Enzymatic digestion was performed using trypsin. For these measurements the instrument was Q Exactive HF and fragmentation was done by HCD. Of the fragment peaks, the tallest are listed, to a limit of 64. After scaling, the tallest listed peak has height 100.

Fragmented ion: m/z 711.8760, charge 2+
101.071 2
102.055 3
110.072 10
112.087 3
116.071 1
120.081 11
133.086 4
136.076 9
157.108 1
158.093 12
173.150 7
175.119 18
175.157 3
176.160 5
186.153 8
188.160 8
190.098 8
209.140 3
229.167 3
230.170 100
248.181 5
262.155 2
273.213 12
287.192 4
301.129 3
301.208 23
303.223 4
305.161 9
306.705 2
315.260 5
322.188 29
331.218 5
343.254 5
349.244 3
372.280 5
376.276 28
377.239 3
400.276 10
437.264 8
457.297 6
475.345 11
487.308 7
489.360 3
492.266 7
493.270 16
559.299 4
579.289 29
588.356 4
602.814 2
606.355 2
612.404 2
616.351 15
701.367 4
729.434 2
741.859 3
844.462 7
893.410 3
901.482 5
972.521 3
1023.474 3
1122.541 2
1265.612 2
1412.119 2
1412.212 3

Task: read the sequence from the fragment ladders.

Precursor neutral mass is 1421.737 Da (m/z 711.8760, charge state 2+).

y series read C-terminus first; origin at water plus a proton (19.018):
y1 175.119: +156.101 = R
y2 322.188: +147.069 = F
y ion 579.289: +257.101 = a mass that would fit A + W, or C(+57.02) + P, or E + Q
y ion 1023.474: +444.185 = a stretch of undetermined residues
y ion 1122.541: +99.067 = V
The gap from the last y ion to the whole peptide (MH+) is 300.20, which corresponds to A with the terminal +229.16

b ladder from the N-terminus, baseline proton = 1.007:
b1 301.208: +300.201 = A with the terminal +229.16
b2 400.276: +99.068 = V
b3 487.308: +87.032 = S
b4 616.351: +129.043 = E
b5 729.434: +113.083 = L/I
b6 844.462: +115.028 = D
b7 901.482: +57.020 = G
b8 972.521: +71.039 = A
Last b -> MH+ - H2O (whole peptide): 432.21 = a stretch of undetermined residues

Across the two ladders, b 972.521 to the complement of y 322.188: 129.04 = E

Calculated mass 1421.735 Da; matched peptide (tmt)-AVSELDGAEFR. Note that the steps do not separate L from I.

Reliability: secure
Fragment matches: 230.170 -> whole tag | 322.188 -> y2 | 579.289 -> y5 | 301.208 -> b1 | 175.119 -> y1 | 616.351 -> b4 | 158.093 -> y1-NH3 | 273.213 -> a1 | 120.081 -> immonium F | 400.276 -> b2 | 305.161 -> y2-NH3 | 844.462 -> b6 | 487.308 -> b3 | 901.482 -> b7 | 372.280 -> a2 | 588.356 -> a4 | 112.087 -> immonium R-NH3 | 972.521 -> b8 | 102.055 -> immonium E | 1023.474 -> y9 | 729.434 -> b5 | 1122.541 -> y10 | 157.108 -> y1-H2O